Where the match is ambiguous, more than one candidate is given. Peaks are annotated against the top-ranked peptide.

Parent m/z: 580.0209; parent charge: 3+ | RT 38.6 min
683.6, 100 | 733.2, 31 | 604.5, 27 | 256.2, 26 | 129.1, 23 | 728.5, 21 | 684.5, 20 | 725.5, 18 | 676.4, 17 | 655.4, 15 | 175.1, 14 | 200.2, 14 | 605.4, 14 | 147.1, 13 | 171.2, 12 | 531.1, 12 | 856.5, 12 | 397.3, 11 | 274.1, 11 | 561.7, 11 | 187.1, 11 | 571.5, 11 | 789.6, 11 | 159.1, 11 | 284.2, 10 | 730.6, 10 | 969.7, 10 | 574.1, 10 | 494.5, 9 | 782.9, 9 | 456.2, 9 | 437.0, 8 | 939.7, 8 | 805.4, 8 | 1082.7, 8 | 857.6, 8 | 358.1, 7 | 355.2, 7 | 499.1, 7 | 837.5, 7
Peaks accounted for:
683.6,y12 2+
733.2,y13 2+
256.2,b3-H2O
129.1,y1-H2O
728.5,y6
175.1,b2
147.1,y1
856.5,y7
274.1,b3
969.7,y8
574.1,parent-H2O 3+
782.9,y14 2+
456.2,y12 3+
1082.7,y9
857.6,y7 isotope
355.2,b4-H2O
Proposed sequence: SSVVPSVILKPENIKK (99%)
Chemical formula: C79H140N20O23
Calculated mass: 1737.0400 Da
Share of listed intensity explained: 52%
Cleavages seen: 8 of 15
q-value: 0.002
Protein's organism: Homo sapiens
Neutral mass: 1737.041 Da

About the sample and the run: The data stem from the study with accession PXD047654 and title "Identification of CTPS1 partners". The sample material stems from Homo sapiens. Conditions of this sample: strain: HEK293T; material: cells; extract: GFP-Trap immunoprecipitate, on-bead tryptic digest. Peptides were generated by digestion with trypsin. The mass spectrometer used was Orbitrap Fusion, with HCD as the fragmentation method. MS2 resolution: low (0.5 m/z tolerance).